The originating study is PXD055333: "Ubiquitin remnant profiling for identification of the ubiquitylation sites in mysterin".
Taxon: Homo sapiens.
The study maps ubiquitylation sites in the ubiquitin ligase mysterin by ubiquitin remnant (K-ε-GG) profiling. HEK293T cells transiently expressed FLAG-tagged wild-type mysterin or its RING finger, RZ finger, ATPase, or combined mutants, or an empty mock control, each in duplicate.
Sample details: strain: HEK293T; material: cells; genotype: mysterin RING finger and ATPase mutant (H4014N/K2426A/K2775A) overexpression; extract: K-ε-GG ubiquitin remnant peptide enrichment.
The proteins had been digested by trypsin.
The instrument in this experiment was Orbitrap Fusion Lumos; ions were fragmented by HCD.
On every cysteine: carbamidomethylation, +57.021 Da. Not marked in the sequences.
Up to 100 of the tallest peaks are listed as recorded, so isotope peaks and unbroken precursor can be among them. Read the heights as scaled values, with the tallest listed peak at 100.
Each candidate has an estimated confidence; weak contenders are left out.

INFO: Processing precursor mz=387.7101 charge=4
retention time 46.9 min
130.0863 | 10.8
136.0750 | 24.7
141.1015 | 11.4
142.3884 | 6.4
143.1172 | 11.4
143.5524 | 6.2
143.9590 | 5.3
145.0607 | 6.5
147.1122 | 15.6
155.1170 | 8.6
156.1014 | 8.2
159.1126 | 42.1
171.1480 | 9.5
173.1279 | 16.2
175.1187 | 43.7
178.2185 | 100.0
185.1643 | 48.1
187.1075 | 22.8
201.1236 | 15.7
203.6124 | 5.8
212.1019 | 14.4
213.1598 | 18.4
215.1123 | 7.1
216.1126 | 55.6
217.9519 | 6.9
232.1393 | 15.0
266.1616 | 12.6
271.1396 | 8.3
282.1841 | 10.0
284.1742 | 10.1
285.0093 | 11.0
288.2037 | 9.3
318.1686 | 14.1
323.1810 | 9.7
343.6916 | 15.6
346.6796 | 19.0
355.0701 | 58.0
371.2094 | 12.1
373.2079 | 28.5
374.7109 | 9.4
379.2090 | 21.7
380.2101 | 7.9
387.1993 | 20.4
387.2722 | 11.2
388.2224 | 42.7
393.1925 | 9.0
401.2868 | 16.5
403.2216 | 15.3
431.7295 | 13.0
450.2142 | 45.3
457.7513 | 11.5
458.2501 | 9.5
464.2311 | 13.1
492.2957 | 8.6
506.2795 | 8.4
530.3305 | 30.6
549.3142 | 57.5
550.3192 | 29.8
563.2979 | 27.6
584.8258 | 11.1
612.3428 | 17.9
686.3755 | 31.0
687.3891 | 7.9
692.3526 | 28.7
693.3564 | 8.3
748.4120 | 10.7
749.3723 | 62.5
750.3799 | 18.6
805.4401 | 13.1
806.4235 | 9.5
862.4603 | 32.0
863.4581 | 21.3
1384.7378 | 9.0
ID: HK(+114.04)TGPNLHGLFGR, firm, 99%
Chemical formula: C68H106N24O18 | Error: -0.3 ppm | Cleavages seen: 9 of 12 | Neutral mass: 1546.811 Da
Fragment assignments:
175.1187,y1
215.1123,y2-NH3
232.1393,y2
318.1686,b5++
343.6916,y6++
379.2090,y3
380.2101,y3 13C
431.7295,b7++
464.2311,b3-NH3
492.2957,y4
549.3142,y5
550.3192,y5 13C
584.8258,y11++
686.3755,y6
749.3723,b6
750.3799,b6 13C
862.4603,b7
863.4581,b7 13C